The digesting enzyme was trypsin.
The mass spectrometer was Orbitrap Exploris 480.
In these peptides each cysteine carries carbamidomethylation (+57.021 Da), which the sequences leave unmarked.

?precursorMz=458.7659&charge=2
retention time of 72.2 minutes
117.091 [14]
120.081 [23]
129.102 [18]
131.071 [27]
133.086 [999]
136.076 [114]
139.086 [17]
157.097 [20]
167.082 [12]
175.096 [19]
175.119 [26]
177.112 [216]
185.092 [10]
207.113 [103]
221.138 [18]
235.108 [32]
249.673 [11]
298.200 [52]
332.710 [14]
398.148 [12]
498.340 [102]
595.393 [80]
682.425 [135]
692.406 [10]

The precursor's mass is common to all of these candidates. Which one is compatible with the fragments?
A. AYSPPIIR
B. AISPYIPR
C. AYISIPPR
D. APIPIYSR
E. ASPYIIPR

AYSPPIIR, labeled A. Matched b and y ions by option: 7 for A, 1 for B, 3 for C, 1 for D and 3 for E.

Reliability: near certain
Fragment matches: 136.076 is immonium Y | 175.119 is y1 | 207.113 is a2 | 235.108 is b2 | 249.673 is y4²⁺ | 298.200 is y5²⁺ | 332.710 is y6-H2O²⁺ | 498.340 is y4 | 595.393 is y5 | 682.425 is y6